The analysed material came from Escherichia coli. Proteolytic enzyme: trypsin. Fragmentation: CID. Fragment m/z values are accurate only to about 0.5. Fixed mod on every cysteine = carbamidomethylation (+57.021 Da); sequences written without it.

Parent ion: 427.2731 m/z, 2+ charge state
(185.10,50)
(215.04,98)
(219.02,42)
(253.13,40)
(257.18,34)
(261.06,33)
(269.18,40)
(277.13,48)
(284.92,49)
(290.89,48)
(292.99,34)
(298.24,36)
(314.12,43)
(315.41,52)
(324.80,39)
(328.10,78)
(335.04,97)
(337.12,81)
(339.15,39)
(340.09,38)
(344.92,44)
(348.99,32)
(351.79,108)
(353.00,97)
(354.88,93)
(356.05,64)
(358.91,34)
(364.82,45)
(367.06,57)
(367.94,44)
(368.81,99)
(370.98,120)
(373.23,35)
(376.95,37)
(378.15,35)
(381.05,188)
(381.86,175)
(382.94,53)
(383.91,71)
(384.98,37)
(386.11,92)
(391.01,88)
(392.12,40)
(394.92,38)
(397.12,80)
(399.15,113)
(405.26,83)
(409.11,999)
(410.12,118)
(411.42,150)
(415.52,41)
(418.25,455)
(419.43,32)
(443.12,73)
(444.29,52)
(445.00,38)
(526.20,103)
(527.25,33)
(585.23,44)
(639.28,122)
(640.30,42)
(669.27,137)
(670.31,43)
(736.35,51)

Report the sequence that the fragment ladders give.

The uncharged mass of the precursor at m/z 427.2731 (2+) is 852.532 Da.

For the y series, read from the C-terminus and start from water plus a proton (19.018):
y2 215.04: +196.02 = perhaps P + V (order unknown)
y3 328.10: +113.06 = L/I
y4 443.12: +115.02 = D
y6 669.27: +226.15 = perhaps E + P, or L/I + L/I (order unknown)
Between the last y ion and the whole peptide (MH+): 184.27 = perhaps A + L/I, or P + S (order unknown)

The b ions, taken from the N-terminus, build up from a proton (1.007):
b2 185.10: +184.09 = perhaps A + L/I, or P + S (order unknown)
b3 298.24: +113.14 = L/I
b5 526.20: +227.96 = perhaps D + L/I, or E + V, or M + P, or N + N (order unknown)
b6 639.28: +113.08 = L/I
b7 736.35: +97.07 = P
Last b ion to whole peptide (MH+, less water): 99.18 = V

The complement of y 443.12 lies 113.19 from b 298.24: L/I

Combined: [184.09 Da]LLDLPV. These steps give only the mass of each gap. Read L as L or I.

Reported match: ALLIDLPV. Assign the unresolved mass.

184.09 Da is AL, whose residues add up to 184.121.
Whole peptide: calculated 852.532 Da, measured 852.532.

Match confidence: 0.98
Peak labels:
185.10  b2
215.04  y2
298.24  b3
328.10  y3
418.25  prec-H2O(2+)
443.12  y4
526.20  b5
527.25  b5 M+1
639.28  b6
640.30  b6 M+1
669.27  y6
670.31  y6 M+1
736.35  b7